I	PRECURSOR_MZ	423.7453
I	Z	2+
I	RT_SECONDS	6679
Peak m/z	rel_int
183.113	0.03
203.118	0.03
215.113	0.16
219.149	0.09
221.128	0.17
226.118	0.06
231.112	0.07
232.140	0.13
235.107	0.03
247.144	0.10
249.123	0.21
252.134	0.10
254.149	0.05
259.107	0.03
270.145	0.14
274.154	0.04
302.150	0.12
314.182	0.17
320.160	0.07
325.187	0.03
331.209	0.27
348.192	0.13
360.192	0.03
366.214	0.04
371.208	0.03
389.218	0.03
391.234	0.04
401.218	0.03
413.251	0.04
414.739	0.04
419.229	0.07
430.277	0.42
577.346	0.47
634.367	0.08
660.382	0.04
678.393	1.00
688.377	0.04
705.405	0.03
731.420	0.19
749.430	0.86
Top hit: PATFVVGR [99%]
Modified residues: none
Chemical formula: C39H63N11O10
Calculated monoisotopic mass: 845.4759 Da
Error: +0.1 ppm
Bond coverage: 6 of 7
Organism: Chlorobaculum tepidum
Measured neutral mass: 845.476 Da
Cleavage: one end was not made by the enzyme
Residues the ladder does not order: G7-R8
Fragment ions: y2-NH3 at 215.113; int FV-CO at 219.149; int TF-CO at 221.128; int TF-H2O at 231.112; y2 at 232.140; int FV at 247.144; int TF at 249.123; b3-H2O at 252.134; b3 at 270.145; int ATF-H2O at 302.150; y3-NH3 at 314.182; int ATF at 320.160; y3 at 331.209; int TFV at 348.192; y7-H2O^2 at 366.214; y4-NH3 at 413.251; p-H2O^2 at 414.739; int ATFV at 419.229; y4 at 430.277; y5 at 577.346; y6-H2O at 660.382; y6 at 678.393; y7-H2O at 731.420; y7 at 749.430

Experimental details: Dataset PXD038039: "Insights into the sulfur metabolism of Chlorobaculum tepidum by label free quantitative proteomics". The sample was obtained from Chlorobaculum tepidum TLS. Sample details: material: whole cell lysate; time: 20 hours post incubation. Enzymatic digestion was performed using trypsin. Fragmentation was done with HCD.